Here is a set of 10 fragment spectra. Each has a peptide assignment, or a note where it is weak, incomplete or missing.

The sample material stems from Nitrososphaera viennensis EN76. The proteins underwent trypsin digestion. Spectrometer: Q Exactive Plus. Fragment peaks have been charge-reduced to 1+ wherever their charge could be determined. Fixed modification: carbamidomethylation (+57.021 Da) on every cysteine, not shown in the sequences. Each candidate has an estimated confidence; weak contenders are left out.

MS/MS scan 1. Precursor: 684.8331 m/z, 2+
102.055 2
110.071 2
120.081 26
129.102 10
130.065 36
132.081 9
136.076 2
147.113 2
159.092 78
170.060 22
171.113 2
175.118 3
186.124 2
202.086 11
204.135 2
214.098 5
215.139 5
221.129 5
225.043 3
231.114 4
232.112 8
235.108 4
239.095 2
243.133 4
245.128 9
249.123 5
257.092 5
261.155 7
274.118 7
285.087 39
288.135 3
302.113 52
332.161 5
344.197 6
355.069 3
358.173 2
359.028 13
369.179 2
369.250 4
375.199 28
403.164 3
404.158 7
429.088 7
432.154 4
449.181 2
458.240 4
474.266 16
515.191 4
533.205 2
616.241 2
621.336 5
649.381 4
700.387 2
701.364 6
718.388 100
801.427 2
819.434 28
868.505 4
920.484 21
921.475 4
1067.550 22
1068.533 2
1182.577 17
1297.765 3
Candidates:
1) WDFTTPFVNGGK, high, 99%
Error: +0.5 ppm | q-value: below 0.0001
Explained peaks:
- 120.081: immonium F
- 129.102: y1-H2O
- 147.113: y1
- 159.092: immonium W
- 186.124: y2-H2O
- 204.135: y2
- 221.129: int(FT-CO)
- 231.114: int(FT-H2O)
- 245.128: int(PF)
- 249.123: int(FT)
- 261.155: y3
- 274.118: a2
- 302.113: b2
- 344.197: int(PFV)
- 358.173: y4-NH3
- 375.199: y4
- 449.181: b3
- 458.240: int(PFVN)
- 474.266: y5
- 621.336: y6
- 701.364: y7-NH3
- 718.388: y7
- 801.427: y8-H2O
- 819.434: y8
- 920.484: y9
- 1067.550: y10
- 1182.577: y11

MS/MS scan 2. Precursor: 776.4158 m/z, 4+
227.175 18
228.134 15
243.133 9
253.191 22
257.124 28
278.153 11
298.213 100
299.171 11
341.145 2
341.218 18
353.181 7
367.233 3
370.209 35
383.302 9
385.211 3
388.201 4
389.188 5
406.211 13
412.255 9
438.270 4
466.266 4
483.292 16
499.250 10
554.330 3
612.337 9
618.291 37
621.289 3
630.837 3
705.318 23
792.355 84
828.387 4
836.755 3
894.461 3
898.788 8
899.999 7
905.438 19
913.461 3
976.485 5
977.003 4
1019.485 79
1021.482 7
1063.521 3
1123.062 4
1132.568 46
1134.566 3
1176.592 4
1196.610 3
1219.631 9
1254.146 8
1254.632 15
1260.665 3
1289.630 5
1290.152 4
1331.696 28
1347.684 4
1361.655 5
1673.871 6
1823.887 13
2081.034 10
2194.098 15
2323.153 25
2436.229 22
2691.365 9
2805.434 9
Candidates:
1) IALINAALEIEKTEFDAKINISSPDQMK, high, 98%
Error: +0.7 ppm | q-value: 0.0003
Explained peaks:
- 227.175: int(LI)
- 228.134: int(IN)
- 243.133: int(LE)
- 257.124: int(NAA)
- 278.153: y2
- 298.213: b3
- 299.171: int(INA)
- 341.145: int(PDQ)
- 341.218: int(LIN)
- 370.209: int(INAA)
- 385.211: int(AALE)
- 388.201: y3-H2O
- 389.188: y3-NH3
- 406.211: y3
- 412.255: int(ALIN)
- 618.291: y5
- 630.837: y11²⁺
- 705.318: y6
- 792.355: y7
- 905.438: y8
- 976.485: y17²⁺
- 1019.485: y9
- 1132.568: y10
- 1254.146: y22²⁺
- 1260.665: y11
- 1331.696: y12
- 1823.887: y16
- 2081.034: y18
- 2194.098: y19
- 2323.153: y20
- 2436.229: y21
- 2805.434: y25

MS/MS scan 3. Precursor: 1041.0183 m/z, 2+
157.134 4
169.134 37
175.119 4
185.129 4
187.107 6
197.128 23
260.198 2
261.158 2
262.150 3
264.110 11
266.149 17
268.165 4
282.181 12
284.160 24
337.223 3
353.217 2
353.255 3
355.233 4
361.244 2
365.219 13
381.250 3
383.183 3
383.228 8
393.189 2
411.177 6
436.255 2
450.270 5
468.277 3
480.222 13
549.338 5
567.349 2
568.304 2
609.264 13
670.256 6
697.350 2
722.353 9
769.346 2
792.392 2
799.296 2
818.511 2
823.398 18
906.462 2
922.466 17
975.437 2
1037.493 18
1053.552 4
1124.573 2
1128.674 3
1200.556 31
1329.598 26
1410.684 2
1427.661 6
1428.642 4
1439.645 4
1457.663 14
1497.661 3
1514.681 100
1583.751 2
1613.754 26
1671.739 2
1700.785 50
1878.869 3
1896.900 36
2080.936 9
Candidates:
1) LAPVSVGQEYDVTIESMSR, high, 99%
Error: +3.5 ppm | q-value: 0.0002
Explained peaks:
- 157.134: a2
- 169.134: int(PV-CO)
- 175.119: y1
- 185.129: b2
- 187.107: int(VS)
- 197.128: int(PV)
- 262.150: y2
- 266.149: int(PVS-H2O)
- 268.165: int(APV)
- 282.181: b3
- 284.160: int(PVS)
- 353.255: a4
- 381.250: b4
- 383.228: int(PVSV)
- 393.189: y3
- 450.270: b5-H2O
- 468.277: b5
- 480.222: y4
- 549.338: b6-H2O
- 567.349: b6
- 609.264: y5
- 722.353: y6
- 823.398: y7
- 922.466: y8
- 1037.493: y9
- 1200.556: y10
- 1329.598: y11
- 1439.645: y12-H2O
- 1457.663: y12
- 1497.661: y13-NH3
- 1514.681: y13
- 1613.754: y14
- 1700.785: y15
- 1878.869: y17-H2O
- 1896.900: y17

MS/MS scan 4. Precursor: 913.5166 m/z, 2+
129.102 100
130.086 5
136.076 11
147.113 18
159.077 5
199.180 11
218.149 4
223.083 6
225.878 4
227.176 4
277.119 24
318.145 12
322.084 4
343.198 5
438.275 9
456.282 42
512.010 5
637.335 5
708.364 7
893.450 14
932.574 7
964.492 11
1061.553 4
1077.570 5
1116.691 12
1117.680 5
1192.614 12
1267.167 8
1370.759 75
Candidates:
1) DVKLPIVVSNDIESVAK, fairly high, 90%
Error: -0.6 ppm | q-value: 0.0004
Explained peaks:
- 129.102: y1-H2O
- 130.086: y1-NH3
- 147.113: y1
- 218.149: y2
- 343.198: b3
- 438.275: b4-H2O
- 456.282: b4
- 1061.553: y10
- 1370.759: y13

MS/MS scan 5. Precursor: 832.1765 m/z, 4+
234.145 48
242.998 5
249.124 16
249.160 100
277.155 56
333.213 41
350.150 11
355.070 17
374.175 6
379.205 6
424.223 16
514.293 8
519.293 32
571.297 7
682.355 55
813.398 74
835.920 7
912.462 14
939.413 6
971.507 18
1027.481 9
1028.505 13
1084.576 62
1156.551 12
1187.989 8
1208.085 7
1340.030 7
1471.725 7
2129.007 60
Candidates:
1) YLFFKGTNLLGSTQGTKAELEDVMYWVSK, high, 99%
Error: +0.9 ppm | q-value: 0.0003
Explained peaks:
- 234.145: y2
- 249.160: a2
- 277.155: b2
- 333.213: y3
- 350.150: int(YW)
- 424.223: b3
- 519.293: y4
- 571.297: b4
- 682.355: y5
- 813.398: y6
- 912.462: y7
- 971.507: b8
- 1027.481: y8
- 1084.576: b9
- 1156.551: y9
- 2129.007: y19

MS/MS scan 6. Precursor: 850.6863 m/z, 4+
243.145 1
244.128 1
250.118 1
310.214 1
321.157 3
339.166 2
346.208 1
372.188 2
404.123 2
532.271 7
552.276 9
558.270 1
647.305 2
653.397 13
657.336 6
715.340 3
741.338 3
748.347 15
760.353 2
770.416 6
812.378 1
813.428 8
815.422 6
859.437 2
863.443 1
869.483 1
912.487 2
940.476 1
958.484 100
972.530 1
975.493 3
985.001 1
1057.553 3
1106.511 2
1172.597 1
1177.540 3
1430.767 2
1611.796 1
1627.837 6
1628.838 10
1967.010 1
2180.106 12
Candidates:
1) DKQWVIVNKPSGFEPPGSVNYVPITDGEQAK, high, 99%
Error: +0.4 ppm | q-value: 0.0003
Explained peaks:
- 243.145: int(NK)
- 244.128: b2
- 310.214: int(VPI)
- 339.166: int(PPGS)
- 346.208: y3
- 372.188: b3
- 532.271: y5
- 552.276: int(PPGSVN)
- 558.270: b4
- 647.305: y6
- 657.336: b5
- 748.347: y7
- 770.416: b6
- 863.443: b15²⁺
- 869.483: b7
- 940.476: b17²⁺
- 958.484: y9
- 975.493: b18-NH3²⁺
- 1057.553: y10
- 1611.796: b14-NH3
- 1628.838: b14
- 1967.010: b18
- 2180.106: b20

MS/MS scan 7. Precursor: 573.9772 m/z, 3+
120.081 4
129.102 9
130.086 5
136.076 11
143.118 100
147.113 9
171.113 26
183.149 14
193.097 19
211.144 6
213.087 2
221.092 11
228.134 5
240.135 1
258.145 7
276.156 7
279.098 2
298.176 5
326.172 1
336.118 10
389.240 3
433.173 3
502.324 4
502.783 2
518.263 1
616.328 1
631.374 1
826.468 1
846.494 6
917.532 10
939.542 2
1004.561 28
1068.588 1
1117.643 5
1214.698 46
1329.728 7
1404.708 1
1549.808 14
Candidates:
1) AVGYDPLSASKELIEK, high, 99%
Error: +0.4 ppm | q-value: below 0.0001
Explained peaks:
- 129.102: y1-H2O
- 130.086: y1-NH3
- 136.076: immonium Y
- 143.118: a2
- 147.113: y1
- 171.113: b2
- 183.149: int(PL-CO)
- 193.097: int(GY-CO)
- 211.144: int(PL)
- 213.087: int(DP)
- 221.092: int(GY)
- 228.134: b3
- 258.145: y2-H2O
- 276.156: y2
- 279.098: int(YD)
- 298.176: int(PLS)
- 326.172: int(DPL)
- 336.118: int(GYD)
- 389.240: y3
- 433.173: int(GYDP)
- 502.324: y4
- 502.783: y9²⁺
- 846.494: y7
- 917.532: y8
- 1004.561: y9
- 1117.643: y10
- 1214.698: y11
- 1329.728: y12
- 1549.808: y14

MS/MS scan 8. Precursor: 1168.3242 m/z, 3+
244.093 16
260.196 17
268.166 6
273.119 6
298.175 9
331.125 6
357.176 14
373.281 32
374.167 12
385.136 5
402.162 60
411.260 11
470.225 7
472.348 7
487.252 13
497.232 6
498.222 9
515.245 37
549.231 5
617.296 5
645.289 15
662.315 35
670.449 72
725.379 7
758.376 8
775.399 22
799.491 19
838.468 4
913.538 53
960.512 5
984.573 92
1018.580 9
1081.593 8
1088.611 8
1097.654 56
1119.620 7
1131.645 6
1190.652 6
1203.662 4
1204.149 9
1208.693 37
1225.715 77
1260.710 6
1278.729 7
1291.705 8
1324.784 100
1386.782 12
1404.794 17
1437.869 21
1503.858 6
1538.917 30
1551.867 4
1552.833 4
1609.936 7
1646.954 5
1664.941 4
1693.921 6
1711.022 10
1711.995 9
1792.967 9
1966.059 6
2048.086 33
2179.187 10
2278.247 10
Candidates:
1) ASNEIFIGKKPLMTYVTATLVQLANEPTVIIK, high, 99%
Error: -0.4 ppm | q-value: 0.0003
Explained peaks:
- 244.093: int(NE)
- 260.196: y2
- 273.119: b3
- 298.175: int(PTV)
- 331.125: int(SNE)
- 357.176: int(NEI)
- 373.281: y3
- 374.167: a4
- 385.136: b4-NH3
- 402.162: b4
- 411.260: int(PTVI)
- 472.348: y4
- 487.252: a5
- 497.232: b5-H2O
- 498.222: b5-NH3
- 515.245: b5
- 645.289: b6-NH3
- 662.315: b6
- 670.449: y6
- 758.376: b7-NH3
- 775.399: b7
- 799.491: y7
- 913.538: y8
- 960.512: b9
- 984.573: y9
- 1088.611: b10
- 1097.654: y10
- 1203.662: b22²⁺
- 1208.693: y11-NH3
- 1225.715: y11
- 1324.784: y12
- 1437.869: y13
- 1538.917: y14
- 1792.967: b16
- 2048.086: b19-H2O
- 2179.187: b20
- 2278.247: b21

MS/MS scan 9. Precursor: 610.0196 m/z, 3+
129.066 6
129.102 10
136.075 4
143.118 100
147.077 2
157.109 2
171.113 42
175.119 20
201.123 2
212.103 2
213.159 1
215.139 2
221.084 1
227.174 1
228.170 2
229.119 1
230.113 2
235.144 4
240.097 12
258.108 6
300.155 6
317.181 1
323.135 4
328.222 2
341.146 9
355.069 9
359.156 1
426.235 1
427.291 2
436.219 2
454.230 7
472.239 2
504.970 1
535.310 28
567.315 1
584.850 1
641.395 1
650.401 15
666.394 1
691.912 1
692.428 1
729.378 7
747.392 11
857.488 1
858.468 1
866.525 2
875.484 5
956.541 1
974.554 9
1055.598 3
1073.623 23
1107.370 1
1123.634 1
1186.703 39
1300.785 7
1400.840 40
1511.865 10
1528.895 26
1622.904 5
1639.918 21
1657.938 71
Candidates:
1) AVEQTLIVVKPDGFRR, high, 99%
Error: +0.2 ppm | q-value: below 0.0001
Explained peaks:
- 143.118: a2
- 157.109: y1-H2O
- 171.113: b2
- 175.119: y1
- 201.123: int(VE-CO)
- 212.103: int(QT-H2O)
- 213.159: int(IV)
- 215.139: int(TL)
- 227.174: int(LI)
- 228.170: int(VK)
- 229.119: int(VE)
- 230.113: int(QT)
- 240.097: int(EQ-H2O)
- 258.108: int(EQ)
- 300.155: b3
- 328.222: int(TLI)
- 341.146: int(EQT-H2O)
- 359.156: int(EQT)
- 427.291: int(TLIV)
- 472.239: int(EQTL)
- 535.310: y4
- 584.850: y10-H2O²⁺
- 641.395: y11-H2O²⁺
- 650.401: y11²⁺
- 691.912: y12-H2O²⁺
- 729.378: y6-H2O
- 747.392: y6
- 875.484: y7
- 956.541: y8-H2O
- 974.554: y8
- 1073.623: y9
- 1186.703: y10
- 1400.840: y12
- 1511.865: y13-NH3
- 1528.895: y13
- 1639.918: y14-H2O
- 1657.938: y14

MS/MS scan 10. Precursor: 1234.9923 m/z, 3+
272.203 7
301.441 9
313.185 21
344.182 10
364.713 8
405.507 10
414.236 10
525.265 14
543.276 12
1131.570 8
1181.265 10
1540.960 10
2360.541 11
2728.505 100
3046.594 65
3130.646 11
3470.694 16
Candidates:
1) AQLTELGFDPAIFDKSRSEVEAILASQDIINLAK, low, 60%
Explained peaks:
- 313.185: b3
- 344.182: int(LTE)
- 414.236: b4
- 525.265: b5-H2O
- 543.276: b5
- 2728.505: y25